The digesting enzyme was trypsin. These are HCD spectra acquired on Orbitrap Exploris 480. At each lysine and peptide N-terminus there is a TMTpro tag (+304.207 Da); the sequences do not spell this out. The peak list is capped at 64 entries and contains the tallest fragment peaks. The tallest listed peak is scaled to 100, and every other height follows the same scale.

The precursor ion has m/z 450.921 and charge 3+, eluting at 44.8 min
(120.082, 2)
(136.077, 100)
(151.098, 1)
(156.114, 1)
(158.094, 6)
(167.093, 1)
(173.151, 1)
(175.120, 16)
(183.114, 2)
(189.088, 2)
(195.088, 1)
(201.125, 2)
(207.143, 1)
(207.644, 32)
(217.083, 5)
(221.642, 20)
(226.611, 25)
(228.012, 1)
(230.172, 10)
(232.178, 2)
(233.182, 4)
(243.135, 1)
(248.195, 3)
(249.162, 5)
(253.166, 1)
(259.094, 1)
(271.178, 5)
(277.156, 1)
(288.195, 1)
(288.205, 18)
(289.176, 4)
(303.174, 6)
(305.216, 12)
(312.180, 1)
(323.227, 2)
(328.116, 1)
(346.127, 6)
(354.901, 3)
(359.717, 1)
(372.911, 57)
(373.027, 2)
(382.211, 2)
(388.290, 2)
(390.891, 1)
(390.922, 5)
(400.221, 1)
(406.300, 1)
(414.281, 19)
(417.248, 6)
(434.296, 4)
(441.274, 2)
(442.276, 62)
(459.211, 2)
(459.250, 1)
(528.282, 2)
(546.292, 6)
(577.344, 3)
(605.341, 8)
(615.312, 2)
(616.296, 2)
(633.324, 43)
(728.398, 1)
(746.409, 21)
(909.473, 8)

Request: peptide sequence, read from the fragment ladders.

The neutral mass calculated from the precursor m/z 450.921 and charge 3+ is 1349.741 Da.

y ladder as read from the C-terminus, with water plus a proton (19.018) as the base:
y1 175.120: +156.102 = R
y2 288.205: +113.085 = L/I
y3 417.248: +129.043 = E
y4 546.292: +129.044 = E
y5 633.324: +87.032 = S
y6 746.409: +113.085 = L/I
y7 909.473: +163.064 = Y
Step from the final y ion to the whole peptide (MH+): 441.28 = H with the terminal +304.21

b series, read from the N-terminus, beginning at a proton (1.007):
b1 442.276: +441.269 = H with the terminal +304.21
b2 605.341: +163.065 = Y

Peptide match HYLSEELR; calc. mass 1349.726 Da. The masses do not tell L from I, so that choice is not read from the ladders.

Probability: 0.99
Ion assignments:
y1: 175.120
y2: 288.205
y3: 417.248
y4: 546.292
y5: 633.324
y6: 746.409
y7: 909.473
b1: 442.276
b1++: 221.642
b2: 605.341
b2++: 303.174
b3++: 359.717
y1-NH3: 158.094
y2-NH3: 271.178
y3-NH3: 400.221
y4-H2O: 528.282
y5-H2O: 615.312
y5-NH3: 616.296
y6-H2O: 728.398
a1: 414.281
a2: 577.344
LS-H2O internal: 183.114
SE-CO internal: 189.088
LS internal: 201.125
SE internal: 217.083
EL internal: 243.135
YL-CO internal: 249.162
EE internal: 259.094
YL internal: 277.156
SEE-H2O internal: 328.116
SEE internal: 346.127
LSEE internal: 459.211
imm Y: 136.077
whole tag: 305.216